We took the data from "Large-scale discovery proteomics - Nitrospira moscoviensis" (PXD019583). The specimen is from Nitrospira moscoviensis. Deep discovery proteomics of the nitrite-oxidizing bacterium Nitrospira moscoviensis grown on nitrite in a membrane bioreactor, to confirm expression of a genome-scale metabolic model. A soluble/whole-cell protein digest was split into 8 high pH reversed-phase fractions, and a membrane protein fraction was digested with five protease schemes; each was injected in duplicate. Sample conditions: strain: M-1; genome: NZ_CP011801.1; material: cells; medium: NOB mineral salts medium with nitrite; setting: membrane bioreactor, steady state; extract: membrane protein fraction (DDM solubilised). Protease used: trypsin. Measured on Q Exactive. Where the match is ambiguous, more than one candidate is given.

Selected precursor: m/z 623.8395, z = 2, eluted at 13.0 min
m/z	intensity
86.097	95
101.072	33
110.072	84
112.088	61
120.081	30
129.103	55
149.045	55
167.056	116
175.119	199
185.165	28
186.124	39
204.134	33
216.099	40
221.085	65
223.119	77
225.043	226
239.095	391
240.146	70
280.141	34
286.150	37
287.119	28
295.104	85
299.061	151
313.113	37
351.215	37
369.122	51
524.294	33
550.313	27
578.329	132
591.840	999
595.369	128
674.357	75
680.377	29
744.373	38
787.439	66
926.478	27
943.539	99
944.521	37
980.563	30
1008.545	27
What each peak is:
- 175.119: y1
- 674.357: y6
- 787.439: y7
- 943.539: y9
- 550.313: y10²⁺
- 744.373: b7
- 286.150: y2-NH3
- 240.146: b2-CH4SO
- 287.119: b2-NH3
- 680.377: b7-CH4SO
- 926.478: b9-H2O
- 591.840: precursor-CH4SO²⁺
- 86.097: Imm-L/I
- 101.072: Imm-Q
- 112.088: Imm-R-NH3
Ranking:
1. M(+15.99)RGVLGNLSQR (very high, 99%)
PTMs: oxidation on M1; Monoisotopic mass: 1245.6612 Da; Mass error: +2.6 ppm; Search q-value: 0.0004; From protein: ATP synthase gamma chain (atpG, A0A0K2G6Y5); Position in protein: 49-59; Organism: Nitrospira moscoviensis; Residues whose order the peaks leave open: G3-V4, G6-N7, L8-Q10